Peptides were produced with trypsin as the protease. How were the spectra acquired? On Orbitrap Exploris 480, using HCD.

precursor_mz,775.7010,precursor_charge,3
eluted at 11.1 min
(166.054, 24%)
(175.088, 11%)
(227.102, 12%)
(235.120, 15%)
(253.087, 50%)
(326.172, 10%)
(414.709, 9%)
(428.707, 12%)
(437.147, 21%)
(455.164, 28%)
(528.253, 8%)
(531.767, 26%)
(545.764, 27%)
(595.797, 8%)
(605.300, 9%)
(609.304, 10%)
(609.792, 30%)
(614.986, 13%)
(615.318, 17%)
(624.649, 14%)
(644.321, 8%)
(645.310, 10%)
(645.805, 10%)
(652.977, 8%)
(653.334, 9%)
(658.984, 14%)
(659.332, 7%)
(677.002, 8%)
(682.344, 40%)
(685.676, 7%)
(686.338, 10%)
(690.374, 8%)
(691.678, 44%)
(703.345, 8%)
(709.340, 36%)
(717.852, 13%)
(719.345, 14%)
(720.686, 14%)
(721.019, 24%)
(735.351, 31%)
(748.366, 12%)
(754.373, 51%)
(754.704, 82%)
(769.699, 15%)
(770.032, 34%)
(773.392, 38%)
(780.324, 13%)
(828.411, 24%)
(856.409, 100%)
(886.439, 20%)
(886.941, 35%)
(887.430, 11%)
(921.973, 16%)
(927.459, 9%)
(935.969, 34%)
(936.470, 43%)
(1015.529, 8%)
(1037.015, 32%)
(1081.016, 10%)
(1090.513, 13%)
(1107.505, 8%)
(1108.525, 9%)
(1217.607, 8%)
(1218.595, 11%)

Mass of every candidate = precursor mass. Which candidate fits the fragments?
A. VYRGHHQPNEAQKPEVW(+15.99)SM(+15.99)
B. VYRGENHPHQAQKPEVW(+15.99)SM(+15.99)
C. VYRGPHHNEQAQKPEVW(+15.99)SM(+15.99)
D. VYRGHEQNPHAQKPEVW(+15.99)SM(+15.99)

Answer: B (VYRGENHPHQAQKPEVW(+15.99)SM(+15.99)).

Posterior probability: 90%
Peaks accounted for: 856.409 = b7, 754.704 = precursor-CH4SO+++ 13C, 754.373 = precursor-CH4SO+++, 253.087 = y2, 936.470 = b16++ 13C, 773.392 = b13++, 709.340 = b12++, 886.941 = b15++ 13C, 770.032 = precursor-NH3+++, 935.969 = b16++, 1037.015 = b17++, 735.351 = y12++, 609.792 = b10++, 455.164 = y3, 545.764 = b9++, 828.411 = a7, 166.054 = y1, 437.147 = y3-H2O, 886.439 = b15++, 769.699 = precursor-H2O+++, 235.120 = internal HP, 719.345 = b6, 780.324 = y6, 1090.513 = b9, 428.707 = b7++, 227.102 = internal PE, 1218.595 = b10, 645.310 = b11++, 326.172 = internal PEV, 927.459 = b16-NH3++, 605.300 = b5, 1107.505 = y9, 703.345 = y12-CH4SO++, 690.374 = internal PHQAQK